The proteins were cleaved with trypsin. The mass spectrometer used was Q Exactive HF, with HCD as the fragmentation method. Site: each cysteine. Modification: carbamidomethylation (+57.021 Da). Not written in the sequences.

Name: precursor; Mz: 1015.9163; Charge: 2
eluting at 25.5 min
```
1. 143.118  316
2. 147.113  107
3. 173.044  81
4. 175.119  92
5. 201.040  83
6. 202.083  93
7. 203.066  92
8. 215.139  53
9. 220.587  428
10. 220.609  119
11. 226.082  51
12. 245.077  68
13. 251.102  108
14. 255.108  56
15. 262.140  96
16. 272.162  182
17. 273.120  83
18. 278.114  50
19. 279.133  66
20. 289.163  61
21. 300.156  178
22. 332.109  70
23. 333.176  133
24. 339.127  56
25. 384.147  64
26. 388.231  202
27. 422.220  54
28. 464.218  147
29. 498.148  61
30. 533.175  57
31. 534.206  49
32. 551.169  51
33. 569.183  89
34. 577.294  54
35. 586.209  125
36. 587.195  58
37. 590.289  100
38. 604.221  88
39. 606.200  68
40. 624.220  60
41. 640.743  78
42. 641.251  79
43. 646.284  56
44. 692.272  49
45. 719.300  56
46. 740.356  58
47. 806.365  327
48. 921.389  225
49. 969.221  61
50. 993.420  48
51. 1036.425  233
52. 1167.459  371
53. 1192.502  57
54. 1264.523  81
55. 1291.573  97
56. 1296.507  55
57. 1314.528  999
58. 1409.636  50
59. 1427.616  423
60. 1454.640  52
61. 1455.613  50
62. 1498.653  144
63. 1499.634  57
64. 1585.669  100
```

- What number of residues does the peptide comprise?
  It has 18 residues.

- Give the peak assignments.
  175.119 [y1], 289.163 [y2], 388.231 [y3], 590.289 [y5], 806.365 [y7], 921.389 [y8], 1036.425 [y9], 1167.459 [y10], 1314.528 [y11], 1427.616 [y12], 1498.653 [y13], 1585.669 [y14], 203.066 [b2], 332.109 [b3], 604.221 [b6], 1296.507 [y11-H2O], 586.209 [b6-H2O], 587.195 [b6-NH3], 202.083 [int NS], 245.077 [int DE], 255.108 [int NSA-H2O], 272.162 [int SAI], 273.120 [int NSA]

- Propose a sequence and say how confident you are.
  SDENSAIFMDDSESDVNR
Estimated confidence: near certain

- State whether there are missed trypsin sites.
  None present.

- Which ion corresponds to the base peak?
  m/z 1314.528 is due to y11, that is, the last 11 residues (FMDDSESDVNR), charge 1+.

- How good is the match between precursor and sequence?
  We calculate m/z 1015.9158, so the error is +0.5 ppm.